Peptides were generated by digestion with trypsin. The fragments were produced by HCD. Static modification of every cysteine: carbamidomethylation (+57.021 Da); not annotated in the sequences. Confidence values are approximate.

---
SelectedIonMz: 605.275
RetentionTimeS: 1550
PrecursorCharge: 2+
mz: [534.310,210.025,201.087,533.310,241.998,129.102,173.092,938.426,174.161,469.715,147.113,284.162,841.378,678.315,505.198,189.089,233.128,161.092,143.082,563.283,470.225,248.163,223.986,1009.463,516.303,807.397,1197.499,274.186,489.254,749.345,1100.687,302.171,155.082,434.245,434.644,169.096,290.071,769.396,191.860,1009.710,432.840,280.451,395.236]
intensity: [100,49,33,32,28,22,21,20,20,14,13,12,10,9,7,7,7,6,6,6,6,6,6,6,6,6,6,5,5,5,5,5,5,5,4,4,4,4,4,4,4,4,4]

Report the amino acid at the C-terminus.
The residue is lysine (K).

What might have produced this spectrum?
AEAPYDEWTK
Conf.: very high, 99%
Other possibilities: nothing close

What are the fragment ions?
129.102 y1-H2O; 147.113 y1; 173.092 a2; 201.087 b2; 248.163 y2; 434.245 y3; 469.715 y7²⁺; 505.198 int(PYDE); 563.283 y4; 678.315 y5; 841.378 y6; 938.426 y7; 1009.463 y8